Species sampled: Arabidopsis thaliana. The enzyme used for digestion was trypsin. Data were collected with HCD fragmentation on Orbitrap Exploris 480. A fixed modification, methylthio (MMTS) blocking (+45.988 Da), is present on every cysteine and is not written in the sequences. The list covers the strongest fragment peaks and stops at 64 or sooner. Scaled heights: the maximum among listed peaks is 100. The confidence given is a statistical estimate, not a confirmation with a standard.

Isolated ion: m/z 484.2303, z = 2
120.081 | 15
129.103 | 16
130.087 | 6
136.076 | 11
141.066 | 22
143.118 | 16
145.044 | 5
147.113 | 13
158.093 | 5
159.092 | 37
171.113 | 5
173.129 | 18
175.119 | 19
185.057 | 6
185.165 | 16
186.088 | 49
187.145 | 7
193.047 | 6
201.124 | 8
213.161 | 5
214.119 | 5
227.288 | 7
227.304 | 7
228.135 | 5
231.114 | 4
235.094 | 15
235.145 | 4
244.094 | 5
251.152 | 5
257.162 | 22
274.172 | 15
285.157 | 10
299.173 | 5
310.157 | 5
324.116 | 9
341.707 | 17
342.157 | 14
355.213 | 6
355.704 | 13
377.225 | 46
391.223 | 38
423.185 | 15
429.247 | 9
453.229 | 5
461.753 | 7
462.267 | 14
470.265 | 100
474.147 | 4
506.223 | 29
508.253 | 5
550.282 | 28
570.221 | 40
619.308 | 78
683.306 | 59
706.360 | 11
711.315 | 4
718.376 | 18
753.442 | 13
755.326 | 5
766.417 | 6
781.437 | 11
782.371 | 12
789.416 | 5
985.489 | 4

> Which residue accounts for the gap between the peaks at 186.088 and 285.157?
The residue mass of valine (V) is 99.068, which matches the gap of 99.069.

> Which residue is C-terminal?
R, that is, arginine.

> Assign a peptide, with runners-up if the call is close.
- GGAVLM[+15.9949]VCR	confident, 99%

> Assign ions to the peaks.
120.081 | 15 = n/a
129.103 | 16 = n/a
130.087 | 6 = n/a
136.076 | 11 = n/a
141.066 | 22 = n/a
143.118 | 16 = n/a
145.044 | 5 = n/a
147.113 | 13 = n/a
158.093 | 5 = a_3
159.092 | 37 = n/a
171.113 | 5 = n/a
173.129 | 18 = n/a
175.119 | 19 = y_1
185.057 | 6 = n/a
185.165 | 16 = n/a
186.088 | 49 = b_3
187.145 | 7 = n/a
193.047 | 6 = n/a
201.124 | 8 = n/a
213.161 | 5 = n/a
214.119 | 5 = n/a
227.288 | 7 = n/a
227.304 | 7 = n/a
228.135 | 5 = internal-GAV
231.114 | 4 = n/a
235.094 | 15 = n/a
235.145 | 4 = n/a
244.094 | 5 = n/a
251.152 | 5 = n/a
257.162 | 22 = a_4
274.172 | 15 = n/a
285.157 | 10 = b_4
299.173 | 5 = n/a
310.157 | 5 = y_5-CH4SO++
324.116 | 9 = y_2
341.707 | 17 = n/a
342.157 | 14 = y_5++
355.213 | 6 = n/a
355.704 | 13 = n/a
377.225 | 46 = n/a
391.223 | 38 = n/a
423.185 | 15 = y_3
429.247 | 9 = n/a
453.229 | 5 = n/a
461.753 | 7 = n/a
462.267 | 14 = n/a
470.265 | 100 = n/a
474.147 | 4 = n/a
506.223 | 29 = y_4-CH4SO
508.253 | 5 = n/a
550.282 | 28 = n/a
570.221 | 40 = y_4
619.308 | 78 = y_5-CH4SO
683.306 | 59 = y_5
706.360 | 11 = n/a
711.315 | 4 = n/a
718.376 | 18 = y_6-CH4SO
753.442 | 13 = n/a
755.326 | 5 = n/a
766.417 | 6 = n/a
781.437 | 11 = n/a
782.371 | 12 = y_6
789.416 | 5 = y_7-CH4SO
985.489 | 4 = n/a

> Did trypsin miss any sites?
It has none.